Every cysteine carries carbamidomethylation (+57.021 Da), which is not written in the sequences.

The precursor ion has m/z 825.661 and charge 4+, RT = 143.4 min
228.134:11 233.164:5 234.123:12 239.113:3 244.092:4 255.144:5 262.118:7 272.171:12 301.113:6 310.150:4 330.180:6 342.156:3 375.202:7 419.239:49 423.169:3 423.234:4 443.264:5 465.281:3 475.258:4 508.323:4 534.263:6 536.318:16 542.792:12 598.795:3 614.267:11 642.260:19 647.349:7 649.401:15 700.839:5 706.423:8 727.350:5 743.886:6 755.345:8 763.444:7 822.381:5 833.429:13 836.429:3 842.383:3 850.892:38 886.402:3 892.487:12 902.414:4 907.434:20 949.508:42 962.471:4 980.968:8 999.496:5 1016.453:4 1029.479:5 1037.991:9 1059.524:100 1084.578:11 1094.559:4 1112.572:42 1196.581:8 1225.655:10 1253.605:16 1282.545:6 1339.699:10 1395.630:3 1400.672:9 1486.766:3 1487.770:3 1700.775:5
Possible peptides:
* LLTHALGGEGYLNFIGNEFGHPEWLDFPR | high, 99%
Chemical formula: C155H219N39O42; Theoretical neutral mass: 3298.6200 Da; Protein: 1,4-alpha-glucan branching enzyme (gbe1b, A0A8C4IFP1); Taxon: Dicentrarchus labrax; Observed mass: 3298.615 Da; Residues whose order the peaks leave open: L1-H4, N17-E18, P28-R29
Peaks accounted for:
y8: 1059.524
y3: 419.239
b10: 949.508
b11: 1112.572
y14²⁺: 850.892
y15²⁺: 907.434
b5: 536.318
y10: 1253.605
b6: 649.401
y6: 833.429
int(NF-CO): 234.123
b9: 892.487
y2: 272.171
a11: 1084.578
int(LN): 228.134
b12: 1225.655
b13: 1339.699
y11: 1400.672
y17²⁺: 1037.991
y16²⁺: 980.968
y9: 1196.581
b7: 706.423
int(NF): 262.118
int(LNF): 375.202
y5: 647.349
b8: 763.444
b14²⁺: 743.886
y4: 534.263
int(GNE): 301.113
y14: 1700.775
y13²⁺: 822.381
y11²⁺: 700.839
y2-NH3: 255.144
y17-NH3²⁺: 1029.479
b11-H2O: 1094.559
int(THA): 310.150
int(LTHA): 423.234
a5: 508.323
y7: 962.471
int(NE): 244.092
b10²⁺: 475.258
b14 13C: 1487.770
b4: 465.281
int(TH): 239.113
b14: 1486.766
y9²⁺: 598.795
int(FGH): 342.156
y14-NH3²⁺: 842.383

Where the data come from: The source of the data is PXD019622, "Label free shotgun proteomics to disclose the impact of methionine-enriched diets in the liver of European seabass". Species: Dicentrarchus labrax. European seabass juveniles were fed plant-based diets with four dietary methionine levels (0.77%, 1%, 1.36% and 1.66% w/w; 1% is the reference diet) for 85 days in triplicate tanks. Liver proteomes of three fish per tank (nine per diet) were compared by label-free shotgun proteomics to assess the hepatic response to methionine supplementation. Sample details: material: liver; time: 85 days of feeding. The proteins were cleaved with trypsin. The mass spectrometer was Q Exactive.